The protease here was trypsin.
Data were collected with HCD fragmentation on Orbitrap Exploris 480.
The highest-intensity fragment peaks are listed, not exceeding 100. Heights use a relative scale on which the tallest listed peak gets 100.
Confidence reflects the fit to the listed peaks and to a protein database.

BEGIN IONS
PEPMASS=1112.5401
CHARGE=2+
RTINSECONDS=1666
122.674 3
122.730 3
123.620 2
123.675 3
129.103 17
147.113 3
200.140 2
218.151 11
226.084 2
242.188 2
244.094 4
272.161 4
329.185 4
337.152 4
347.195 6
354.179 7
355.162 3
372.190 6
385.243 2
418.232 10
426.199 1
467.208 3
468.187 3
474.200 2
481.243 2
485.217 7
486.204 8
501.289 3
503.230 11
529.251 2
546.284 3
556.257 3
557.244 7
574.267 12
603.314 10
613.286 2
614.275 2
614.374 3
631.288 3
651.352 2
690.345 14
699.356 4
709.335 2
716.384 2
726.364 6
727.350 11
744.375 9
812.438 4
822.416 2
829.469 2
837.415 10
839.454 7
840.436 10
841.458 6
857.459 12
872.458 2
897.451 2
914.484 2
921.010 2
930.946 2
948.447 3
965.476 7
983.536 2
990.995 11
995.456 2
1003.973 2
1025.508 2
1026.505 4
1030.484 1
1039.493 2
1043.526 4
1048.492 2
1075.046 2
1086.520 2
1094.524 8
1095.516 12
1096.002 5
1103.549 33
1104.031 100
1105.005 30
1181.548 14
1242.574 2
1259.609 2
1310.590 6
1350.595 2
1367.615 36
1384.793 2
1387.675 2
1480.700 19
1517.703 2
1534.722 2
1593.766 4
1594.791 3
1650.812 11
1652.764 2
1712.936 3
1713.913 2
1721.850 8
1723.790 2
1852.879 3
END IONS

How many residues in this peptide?
The peptide is 21 residues long.

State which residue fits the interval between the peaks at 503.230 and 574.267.
Gap 71.037: alanine (A), residue mass 71.037.

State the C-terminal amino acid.
Lysine, symbol K.

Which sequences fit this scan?
QDKMAGLLGESEQFSGQAEAK
Probability correct: 99%
Other contenders: none found

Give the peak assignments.
147.113,y1
218.151,y2
347.195,y3
418.232,y4
546.284,y5
603.314,y6
690.345,y7
837.415,y8
965.476,y9
1094.524,y10
1181.548,y11
1310.590,y12
1367.615,y13
1480.700,y14
1593.766,y15
1650.812,y16
1721.850,y17
1852.879,y18
990.995,y19 2+
244.094,b2
372.190,b3
503.230,b4
574.267,b5
631.288,b6
744.375,b7
857.459,b8
914.484,b9
1043.526,b10
1259.609,b12
1387.675,b13
1534.722,b14
1003.973,b19 2+
1039.493,b20 2+
129.103,y1-H2O
200.140,y2-H2O
329.185,y3-H2O
948.447,y9-NH3
1350.595,y13-NH3
226.084,b2-H2O
354.179,b3-H2O
355.162,b3-NH3
485.217,b4-H2O
486.204,b4-NH3
556.257,b5-H2O
557.244,b5-NH3
613.286,b6-H2O
726.364,b7-H2O
727.350,b7-NH3
839.454,b8-H2O
840.436,b8-NH3
897.451,b9-NH3
1025.508,b10-H2O
1026.505,b10-NH3
1242.574,b12-NH3
1517.703,b14-NH3
995.456,b19-NH3 2+
1030.484,b20-H2O 2+
716.384,a7
829.469,a8
1104.031,precursor-NH3 2+

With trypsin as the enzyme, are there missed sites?
Cleavage was missed after K3, for a total of 1.

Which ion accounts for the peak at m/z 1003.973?
The ion observed at m/z 1003.973 is b19 2+. It represents the first 19 residues (QDKMAGLLGESEQFSGQAE), charge 2+.

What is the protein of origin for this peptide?
ATP synthase F0, B' subunit, putative (DVU_0780, Q72DZ9, Nitratidesulfovibrio vulgaris), residues 31 to 51.

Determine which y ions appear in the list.
y1, y2, y3, y4, y5, y6, y7, y8, y9, y10, y11, y12, y13, y14, y15, y16, y17, y18 and y19.